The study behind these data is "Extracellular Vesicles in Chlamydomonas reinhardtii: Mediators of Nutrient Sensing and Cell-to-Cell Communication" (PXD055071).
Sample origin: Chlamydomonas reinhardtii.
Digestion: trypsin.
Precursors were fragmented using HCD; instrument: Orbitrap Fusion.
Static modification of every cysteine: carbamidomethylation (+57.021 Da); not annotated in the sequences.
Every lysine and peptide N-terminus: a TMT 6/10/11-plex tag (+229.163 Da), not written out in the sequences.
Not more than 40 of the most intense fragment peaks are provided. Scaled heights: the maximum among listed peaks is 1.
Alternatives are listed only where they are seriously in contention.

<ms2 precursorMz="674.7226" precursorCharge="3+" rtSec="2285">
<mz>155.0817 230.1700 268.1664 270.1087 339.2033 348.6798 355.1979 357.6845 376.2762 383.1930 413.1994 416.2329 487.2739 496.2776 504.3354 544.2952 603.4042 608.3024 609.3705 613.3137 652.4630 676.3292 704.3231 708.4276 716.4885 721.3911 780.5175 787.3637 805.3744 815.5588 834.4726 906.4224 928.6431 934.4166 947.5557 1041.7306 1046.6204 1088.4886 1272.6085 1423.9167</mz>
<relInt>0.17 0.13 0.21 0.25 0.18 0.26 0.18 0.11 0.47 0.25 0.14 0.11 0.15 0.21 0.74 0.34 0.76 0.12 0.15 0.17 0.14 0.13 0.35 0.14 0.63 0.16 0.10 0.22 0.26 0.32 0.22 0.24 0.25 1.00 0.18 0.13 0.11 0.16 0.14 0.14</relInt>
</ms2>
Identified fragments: 613.3137 -> y12-NH3^2, 652.4630 -> b4, 230.1700 -> whole tag, 780.5175 -> b5
Leading candidate: VLPLQIAEALTGDAEPR
Est. probability: 0.60
Neutral mass: 2021.146 Da